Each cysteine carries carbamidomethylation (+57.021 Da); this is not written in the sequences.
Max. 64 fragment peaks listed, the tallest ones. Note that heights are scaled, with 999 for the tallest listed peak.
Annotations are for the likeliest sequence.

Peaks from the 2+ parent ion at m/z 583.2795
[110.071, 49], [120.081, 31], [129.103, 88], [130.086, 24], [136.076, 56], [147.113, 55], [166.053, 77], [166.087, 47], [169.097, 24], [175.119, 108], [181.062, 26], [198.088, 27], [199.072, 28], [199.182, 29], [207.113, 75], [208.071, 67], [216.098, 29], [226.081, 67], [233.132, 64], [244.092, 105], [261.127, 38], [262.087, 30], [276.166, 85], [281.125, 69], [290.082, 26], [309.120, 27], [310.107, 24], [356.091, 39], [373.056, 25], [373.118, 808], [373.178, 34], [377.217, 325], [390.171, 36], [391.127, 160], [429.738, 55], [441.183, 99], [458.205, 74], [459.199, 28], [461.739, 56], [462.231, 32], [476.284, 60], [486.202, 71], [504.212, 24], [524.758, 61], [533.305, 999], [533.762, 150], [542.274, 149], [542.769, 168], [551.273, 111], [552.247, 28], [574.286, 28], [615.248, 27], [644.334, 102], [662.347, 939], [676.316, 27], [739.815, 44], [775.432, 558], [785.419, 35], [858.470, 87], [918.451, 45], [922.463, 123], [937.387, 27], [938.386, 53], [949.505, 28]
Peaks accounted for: y1 (175.119) | a2 (216.098) | b2-H2O (226.081) | internal M(+15.99)L-CO (233.132) | b2 (244.092) | internal M(+15.99)L (261.127) | internal NM(+15.99) (262.087) | y2 (276.166) | b3-H2O (373.118) | y3 (377.217) | internal M(+15.99)LE (390.171) | b3 (391.127) | y8-CH4SO++ (429.738) | y8++ (461.739) | y4 (476.284) | b4-H2O (486.202) | b4 (504.212) | y5 (533.305) | b5-H2O (615.248) | y6-H2O (644.334) | y6 (662.347) | y7 (775.432) | y8-CH4SO (858.470) | y8 (922.463)
Interpretation: ENM(+15.99)LEGVTTR, probability 0.99
Modifications: oxidation on M3
Matched intensity: 70%
Cleavages seen: 8 of 9
Order not fixed by the main ion series: E1-N2

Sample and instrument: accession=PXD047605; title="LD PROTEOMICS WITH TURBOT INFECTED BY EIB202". Species: Scophthalmus maximus. Experimental condition: material: liver lipid droplets; time: 48 hours post-injection; treatment: PBS injection (control). Digestion: trypsin. Instrument: Q Exactive HF (fragmentation by HCD).